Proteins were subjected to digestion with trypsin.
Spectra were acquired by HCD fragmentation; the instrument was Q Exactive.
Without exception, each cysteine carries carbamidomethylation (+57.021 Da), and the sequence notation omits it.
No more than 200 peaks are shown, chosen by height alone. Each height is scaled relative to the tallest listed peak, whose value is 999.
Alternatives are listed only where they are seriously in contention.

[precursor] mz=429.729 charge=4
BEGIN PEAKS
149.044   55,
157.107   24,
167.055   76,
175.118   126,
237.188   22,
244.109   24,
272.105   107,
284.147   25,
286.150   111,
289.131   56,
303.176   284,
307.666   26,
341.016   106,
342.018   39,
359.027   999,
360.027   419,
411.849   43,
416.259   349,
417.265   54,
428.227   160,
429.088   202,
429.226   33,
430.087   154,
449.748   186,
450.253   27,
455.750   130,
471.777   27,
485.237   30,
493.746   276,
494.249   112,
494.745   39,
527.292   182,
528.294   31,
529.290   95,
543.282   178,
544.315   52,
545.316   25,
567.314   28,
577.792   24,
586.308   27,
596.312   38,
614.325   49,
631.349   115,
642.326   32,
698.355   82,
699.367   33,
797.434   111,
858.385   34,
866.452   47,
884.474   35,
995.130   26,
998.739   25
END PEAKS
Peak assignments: 175.118 [y1 +R], 303.176 [y2 +Q], 416.259 [y3 +L], 544.315 [y4 +Q], 631.349 [y5 +S], 289.131 [b2 +KC], 493.746 [b8++], 543.282 [b9++ +V], 157.107 [y1-H2O], 286.150 [y2-NH3], 527.292 [y4-NH3], 614.325 [y5-NH3], 307.666 [y5-NH3++], 272.105 [b2-NH3], 485.237 [b8-NH3++], 577.792 [b10-H2O++], 698.355 [b12-H2O++], 417.265 [y3 M+1], 494.249 [b8++ M+1], 528.294 [y4-NH3 M+1], 545.316 [y4 M+1]
Proposed sequence: KCPAIREMVSQLQR - near certain
PTMs: only the fixed ones | Theoretical neutral mass: 1714.8971 Da | Matched intensity: 41% | Cleavages seen: 7 of 13 | Neutral mass: 1714.887 Da | Residues the ladder does not order: K1-C2, P3-M8